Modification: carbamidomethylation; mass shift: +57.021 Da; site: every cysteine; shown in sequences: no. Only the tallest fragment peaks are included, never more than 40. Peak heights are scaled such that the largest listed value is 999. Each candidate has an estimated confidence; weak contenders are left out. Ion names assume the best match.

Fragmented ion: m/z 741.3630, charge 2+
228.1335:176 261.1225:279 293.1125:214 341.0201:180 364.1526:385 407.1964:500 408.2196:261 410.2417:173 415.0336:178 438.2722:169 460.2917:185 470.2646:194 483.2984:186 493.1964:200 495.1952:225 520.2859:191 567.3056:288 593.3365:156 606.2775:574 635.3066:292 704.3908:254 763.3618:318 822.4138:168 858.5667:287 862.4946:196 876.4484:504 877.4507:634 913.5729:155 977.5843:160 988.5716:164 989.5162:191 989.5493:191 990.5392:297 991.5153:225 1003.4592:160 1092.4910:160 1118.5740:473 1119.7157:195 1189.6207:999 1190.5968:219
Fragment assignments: {"407.1964": "y3 +MEK", "520.2859": "y4 +L", "635.3066": "y5 +D", "763.3618": "y6 +Q", "876.4484": "y7 +L", "989.5493": "y8 +L", "1118.5740": "y9 +E", "1189.6207": "y10 +A", "293.1125": "b2 +(ac)-SY", "364.1526": "b3 +A", "493.1964": "b4 +E", "606.2775": "b5 +L", "470.2646": "internal-LLQD"}
First choice: (ac)-SYAELLQDLMEK
Estimated confidence: 85%
PTMs: acetylation on the N-terminus; Chemical formula: C65H104N14O23S; Monoisotopic mass: 1480.7119 Da; Precursor mass error: -0.3 ppm; Explained intensity: 46%; Bonds covered: 8 of 11; Precursor neutral mass: 1480.711 Da

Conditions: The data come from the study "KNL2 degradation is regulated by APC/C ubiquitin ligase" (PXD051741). In terms of species, the sample is from Arabidopsis thaliana. The protease here was trypsin. The instrument was maXis.